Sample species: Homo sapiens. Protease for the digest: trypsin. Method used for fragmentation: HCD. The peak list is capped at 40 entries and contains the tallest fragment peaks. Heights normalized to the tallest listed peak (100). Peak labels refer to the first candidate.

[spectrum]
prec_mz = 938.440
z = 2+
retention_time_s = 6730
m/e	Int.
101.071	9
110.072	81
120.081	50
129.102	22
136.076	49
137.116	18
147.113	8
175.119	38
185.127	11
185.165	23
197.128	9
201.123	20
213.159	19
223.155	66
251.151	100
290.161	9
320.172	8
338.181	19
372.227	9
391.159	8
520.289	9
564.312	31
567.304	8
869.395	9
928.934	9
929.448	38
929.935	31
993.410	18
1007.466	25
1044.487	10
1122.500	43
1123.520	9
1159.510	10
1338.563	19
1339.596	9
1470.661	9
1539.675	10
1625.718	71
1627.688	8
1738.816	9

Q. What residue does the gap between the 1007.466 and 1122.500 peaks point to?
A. The step is 115.034; asparagine (N) with deamidation has residue mass 115.027 and matches it.

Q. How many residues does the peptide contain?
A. 16 residues.

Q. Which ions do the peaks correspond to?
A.
ion	m/z
y1	175.119
y4	564.312
y8	1007.466
y9	1122.500
y11	1338.563
y14	1625.718
y15	1738.816
b2	251.151
b3	338.181
b8	869.395
b3-18	320.172
b5-18	520.289
a2	223.155
parent-17^2	929.935
internal-LS	201.123
immonium Q	101.071
immonium H	110.072
immonium F	120.081

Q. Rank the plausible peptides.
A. HLSSLTDN[Deamidated]EQADIFER - 99%